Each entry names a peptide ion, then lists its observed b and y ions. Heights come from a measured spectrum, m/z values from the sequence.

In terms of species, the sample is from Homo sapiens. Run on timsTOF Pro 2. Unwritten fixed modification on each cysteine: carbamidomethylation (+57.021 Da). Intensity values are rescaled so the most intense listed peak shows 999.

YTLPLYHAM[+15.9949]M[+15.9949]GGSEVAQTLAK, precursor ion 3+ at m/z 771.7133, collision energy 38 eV
265.1183, 501 (b_2)
432.2816, 485 (y_4)
553.7706, 510 (b_9(2+))
560.3402, 396 (y_5)
604.3030, 999 (y_12(2+))
631.3774, 308 (y_6)
713.3392, 523 (y_14(2+))
730.4457, 388 (y_7)
781.8687, 527 (y_15(2+))
859.4883, 379 (y_8)
888.4614, 683 (b_7)
919.9424, 560 (y_17(2+))
941.4291, 594 (b_17(2+))
946.5204, 451 (y_9)
968.4688, 708 (y_18(2+))
991.9529, 619 (b_18(2+))
1025.0109, 560 (y_19(2+))
1048.4950, 405 (b_19(2+))
1060.5634, 358 (y_11)
1075.5347, 312 (y_20(2+))
1106.5339, 371 (b_9)
1367.6123, 173 (b_12)

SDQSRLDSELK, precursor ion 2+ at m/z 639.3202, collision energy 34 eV
260.1969, 768 (y_2)
331.1248, 901 (b_3)
476.2715, 492 (y_4)
802.3690, 461 (b_7)
889.4010, 379 (b_8)
947.5156, 420 (y_8)
1018.4436, 999 (b_9)
1131.5277, 302 (b_10)

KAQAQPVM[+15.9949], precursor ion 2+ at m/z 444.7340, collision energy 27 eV
265.1216, 684 (y_2)
328.1979, 767 (b_3)
362.1744, 951 (y_3)
399.2350, 410 (b_4)
490.2330, 613 (y_4)
527.2936, 725 (b_5)
561.2701, 529 (y_5)
624.3464, 434 (b_6)
723.4148, 999 (b_7)

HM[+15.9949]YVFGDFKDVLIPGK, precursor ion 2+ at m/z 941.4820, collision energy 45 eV
285.1016, 395 (b_2)
301.1870, 999 (y_3)
414.2711, 446 (y_4)
448.1649, 483 (b_3)
547.2333, 567 (b_4)
694.3018, 223 (b_5)
866.3502, 432 (b_7)
1013.4186, 611 (b_8)
1141.5135, 37 (b_9)
1188.6624, 241 (y_11)
1335.7307, 315 (y_12)
1581.7770, 410 (b_13)

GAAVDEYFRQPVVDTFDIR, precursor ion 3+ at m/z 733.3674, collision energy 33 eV
288.2030, 459 (y_2)
299.1714, 354 (b_4)
414.1983, 314 (b_5)
433.2243, 240 (y_7(2+))
505.2405, 462 (b_9(2+))
531.2849, 364 (y_9(2+))
543.2409, 736 (b_6)
550.2984, 253 (y_4)
569.2698, 587 (b_10(2+))
651.3461, 324 (y_5)
667.3304, 439 (b_12(2+))
673.3647, 999 (y_11(2+))
706.3043, 563 (b_7)
716.8646, 503 (b_13(2+))
746.8990, 270 (y_12(2+))
766.3730, 830 (y_6)
828.4307, 442 (y_13(2+))
865.4414, 375 (y_7)
892.9520, 486 (y_14(2+))
950.4654, 857 (y_15(2+))
955.9496, 395 (b_17(2+))
964.5098, 314 (y_8)
999.9996, 408 (y_16(2+))
1009.4738, 412 (b_9)
1035.5182, 442 (y_17(2+))
1061.5626, 300 (y_9)
1137.5323, 385 (b_10)
1333.6536, 189 (b_12)

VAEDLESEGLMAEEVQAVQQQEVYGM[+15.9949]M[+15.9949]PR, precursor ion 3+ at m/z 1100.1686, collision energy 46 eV
623.2640, 874 (y_5)
657.3090, 595 (b_6)
786.3273, 838 (y_6)
873.3836, 999 (b_8)
1027.4695, 720 (y_17(2+))
1128.5083, 617 (y_19(2+))
1142.4969, 757 (y_9)
1245.5668, 903 (b_12)
1270.5554, 426 (y_10)
1398.6140, 389 (y_11)

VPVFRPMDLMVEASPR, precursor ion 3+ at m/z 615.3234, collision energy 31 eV
329.6796, 430 (y_6(2+))
359.2037, 342 (y_3)
430.2408, 425 (y_4)
471.7469, 354 (b_8(2+))
559.2834, 258 (y_5)
593.8092, 620 (b_10(2+))
599.3664, 331 (b_5)
623.3019, 320 (y_11(2+))
658.3519, 461 (y_6)
701.3525, 127 (y_12(2+))
774.8867, 447 (y_13(2+))
789.3923, 334 (y_7)
824.4209, 999 (y_14(2+))
872.9473, 399 (y_15(2+))
902.4764, 88 (y_8)
942.4866, 249 (b_8)
1055.5707, 263 (b_9)
1186.6111, 127 (b_10)